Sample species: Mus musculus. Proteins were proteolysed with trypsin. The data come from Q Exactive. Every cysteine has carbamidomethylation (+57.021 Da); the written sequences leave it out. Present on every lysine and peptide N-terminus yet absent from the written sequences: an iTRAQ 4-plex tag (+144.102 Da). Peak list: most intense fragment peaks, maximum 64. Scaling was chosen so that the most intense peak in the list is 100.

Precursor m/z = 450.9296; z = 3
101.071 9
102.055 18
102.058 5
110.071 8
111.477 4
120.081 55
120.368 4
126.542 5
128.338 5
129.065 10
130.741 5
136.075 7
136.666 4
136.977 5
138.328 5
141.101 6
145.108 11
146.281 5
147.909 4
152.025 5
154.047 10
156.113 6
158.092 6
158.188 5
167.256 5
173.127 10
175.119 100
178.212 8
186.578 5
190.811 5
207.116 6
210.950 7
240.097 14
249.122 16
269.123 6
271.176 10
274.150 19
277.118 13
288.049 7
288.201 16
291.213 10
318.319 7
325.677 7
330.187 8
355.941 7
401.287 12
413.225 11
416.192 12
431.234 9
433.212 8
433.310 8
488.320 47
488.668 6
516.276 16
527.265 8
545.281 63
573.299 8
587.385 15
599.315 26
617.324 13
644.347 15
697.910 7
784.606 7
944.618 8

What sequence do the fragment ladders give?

The uncharged mass of the precursor at m/z 450.9296 (3+) is 1349.767 Da.

Stepping through the y ions from the C-terminus, beginning from water plus a proton (19.018):
y1 175.119: +156.101 = R
y2 288.201: +113.082 = L/I
y3 401.287: +113.086 = L/I
y4 488.320: +87.033 = S
y5 587.385: +99.065 = V
Gap from the last y ion to MH+: 763.39 = a gap of unknown composition

b series, read from the N-terminus, beginning at a proton (1.007):
b1 274.150: +273.143 = E with the terminal +144.10
b3 516.276: +242.126 = possibly E + L/I (order not shown)
b4 617.324: +101.048 = T

Between the cleavages of b 617.324 and y 587.385, by the precursor mass: 147.07 = F

Together the steps give E[gap 242.126]TFVSLLR, with each open stretch written as its mass. Leu and Ile weigh the same, so both are written L.

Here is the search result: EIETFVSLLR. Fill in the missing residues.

IE accounts for the 242.126 gap (calc. 242.127).
The peptide's calculated mass is 1349.768 Da.

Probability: 99%
Labelled peaks: 102.055 E immonium, 120.081 F immonium, 145.108 tag ion, 158.092 y1-NH3, 175.119 y1, 249.122 int(TF), 271.176 y2-NH3, 274.150 b1, 288.201 y2, 401.287 y3, 488.320 y4, 516.276 b3, 587.385 y5, 599.315 b4-H2O, 617.324 b4